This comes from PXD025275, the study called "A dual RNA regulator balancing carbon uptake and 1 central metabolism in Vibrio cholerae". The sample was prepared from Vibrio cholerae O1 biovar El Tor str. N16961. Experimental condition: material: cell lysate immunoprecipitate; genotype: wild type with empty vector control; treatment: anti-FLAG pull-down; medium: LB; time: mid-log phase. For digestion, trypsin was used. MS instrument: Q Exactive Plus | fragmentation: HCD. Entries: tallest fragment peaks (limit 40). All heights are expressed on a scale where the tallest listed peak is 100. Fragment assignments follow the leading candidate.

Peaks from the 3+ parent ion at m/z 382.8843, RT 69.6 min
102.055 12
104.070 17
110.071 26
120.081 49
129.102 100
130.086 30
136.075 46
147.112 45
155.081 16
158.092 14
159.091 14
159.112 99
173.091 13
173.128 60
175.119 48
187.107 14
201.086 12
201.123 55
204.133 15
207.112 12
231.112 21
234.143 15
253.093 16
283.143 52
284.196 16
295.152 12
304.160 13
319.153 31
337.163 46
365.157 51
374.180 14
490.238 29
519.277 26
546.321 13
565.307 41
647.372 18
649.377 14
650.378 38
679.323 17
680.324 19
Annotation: 147.11 [y1], 234.14 [y2], 519.28 [y5], 647.37 [y6], 187.11 [b2], 129.10 [y1-H2O], 130.09 [y1-NH3], 159.11 [a2], 102.06 [Imm-E]
Candidates:
- SVEALKN[+0.9840]GLSK (prob. 95%)
Mods: deamidation on N7
Bonds covered: 5 of 10
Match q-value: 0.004
Protein: Ribosome-recycling factor (frr, Q9KPV5)
Location: 16-26
Species: Vibrio cholerae
Observed mass: 1145.631 Da
Residues the ladder does not order: S1-V2, E3-L5, N7-L9